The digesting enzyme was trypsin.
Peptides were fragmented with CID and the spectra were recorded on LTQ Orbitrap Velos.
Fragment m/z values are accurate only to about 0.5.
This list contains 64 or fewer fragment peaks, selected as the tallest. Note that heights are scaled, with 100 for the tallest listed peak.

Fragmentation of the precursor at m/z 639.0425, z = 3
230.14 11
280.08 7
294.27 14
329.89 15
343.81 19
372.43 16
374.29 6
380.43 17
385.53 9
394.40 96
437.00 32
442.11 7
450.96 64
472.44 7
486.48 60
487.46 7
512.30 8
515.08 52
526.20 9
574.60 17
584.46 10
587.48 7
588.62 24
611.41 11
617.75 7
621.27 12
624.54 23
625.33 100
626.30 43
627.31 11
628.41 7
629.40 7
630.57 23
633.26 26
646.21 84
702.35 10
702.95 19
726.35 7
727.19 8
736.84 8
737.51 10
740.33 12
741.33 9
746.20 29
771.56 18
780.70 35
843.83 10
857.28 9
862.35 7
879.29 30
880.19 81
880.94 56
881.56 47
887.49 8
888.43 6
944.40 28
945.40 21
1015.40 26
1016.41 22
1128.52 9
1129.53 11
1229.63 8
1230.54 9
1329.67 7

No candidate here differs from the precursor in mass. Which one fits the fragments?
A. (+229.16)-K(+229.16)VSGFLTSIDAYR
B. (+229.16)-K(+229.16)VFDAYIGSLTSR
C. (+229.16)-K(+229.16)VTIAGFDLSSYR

Answer: C
Series b and y, matched ions: 4 for A, 4 for B and 20 for C.

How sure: very strong, 99%
Identified fragments:
ion	m/z
b1²⁺	294.27
b2²⁺	343.81
b3²⁺	394.40
b4²⁺	450.96
b5²⁺	486.48
y4	512.30
b6²⁺	515.08
b1	587.48
b7²⁺	588.62
y5	625.33
y5 13C	626.30
precursor-H2O³⁺	633.26
b8²⁺	646.21
b9²⁺	702.35
y6	740.33
b10²⁺	746.20
b11-H2O²⁺	780.70
y7	887.49
y8	944.40
y8 13C	945.40
y9	1015.40
y10	1128.52
y11	1229.63